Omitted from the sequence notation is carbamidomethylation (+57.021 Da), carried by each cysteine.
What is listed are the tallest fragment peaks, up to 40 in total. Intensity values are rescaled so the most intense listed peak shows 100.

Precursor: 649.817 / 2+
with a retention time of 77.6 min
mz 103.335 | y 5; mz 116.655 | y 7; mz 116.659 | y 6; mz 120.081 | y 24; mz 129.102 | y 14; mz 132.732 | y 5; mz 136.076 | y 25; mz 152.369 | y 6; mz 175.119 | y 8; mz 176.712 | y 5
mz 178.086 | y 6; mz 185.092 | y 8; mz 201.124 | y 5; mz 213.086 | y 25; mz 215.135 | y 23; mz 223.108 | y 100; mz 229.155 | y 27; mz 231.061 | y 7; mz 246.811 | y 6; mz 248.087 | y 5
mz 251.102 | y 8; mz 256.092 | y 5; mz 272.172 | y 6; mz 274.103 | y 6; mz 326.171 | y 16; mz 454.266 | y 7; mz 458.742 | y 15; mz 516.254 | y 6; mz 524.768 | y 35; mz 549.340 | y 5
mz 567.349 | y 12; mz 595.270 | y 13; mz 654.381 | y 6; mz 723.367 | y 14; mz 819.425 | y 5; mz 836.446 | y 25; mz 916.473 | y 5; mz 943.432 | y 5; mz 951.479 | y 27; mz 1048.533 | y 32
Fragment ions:
y2 +DN: 248.087
y5 +ISF: 595.270
y6 +K: 723.367
y7 +L: 836.446
y8 +D: 951.479
y9 +P: 1048.533
y9^2+: 524.768
b2 +SY: 251.102
y2-NH3: 231.061
y7-NH3: 819.425
y9-NH3^2+: 516.254
a2: 223.108
int(PD-CO): 185.092
int(IS): 201.124
int(PD): 213.086
int(PDL): 326.171
int(PDLK): 454.266
int(PDLKI): 567.349
int(PDLKIS): 654.381
Imm-F: 120.081
Imm-Y: 136.076
Putative IDs: {"SYPDLKISFDN": "99%"}
Modifications: none | Chemical formula: C59H87N13O20 | Calculated mass: 1297.6190 Da | Bonds covered: 6 of 10 | Termini: one end was not made by the enzyme | Order taken from the database: S1-Y2, I7-F9, D10-N11

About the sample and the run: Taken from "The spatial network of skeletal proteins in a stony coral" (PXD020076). Species of origin: Stylophora pistillata. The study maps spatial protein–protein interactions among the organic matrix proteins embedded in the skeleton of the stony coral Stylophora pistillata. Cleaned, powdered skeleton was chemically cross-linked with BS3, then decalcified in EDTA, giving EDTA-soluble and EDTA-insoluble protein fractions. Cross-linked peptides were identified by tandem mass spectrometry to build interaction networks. Bleached skeletal powder cross-linked with BS3 (5 or 10 mM), decalcified in 0.5 M EDTA into soluble and insoluble fractions, SDS-PAGE stacked, in-gel trypsin digestion; C18 reversed-phase LC-MS/MS on Q Exactive HF, cross-link search. The sample: material: skeleton (cleaned skeletal powder); treatment: BS3 cross-linking; extract: EDTA-soluble skeletal organic matrix. Digestion was done with trypsin. Tandem mass spectra were obtained on Q Exactive HF.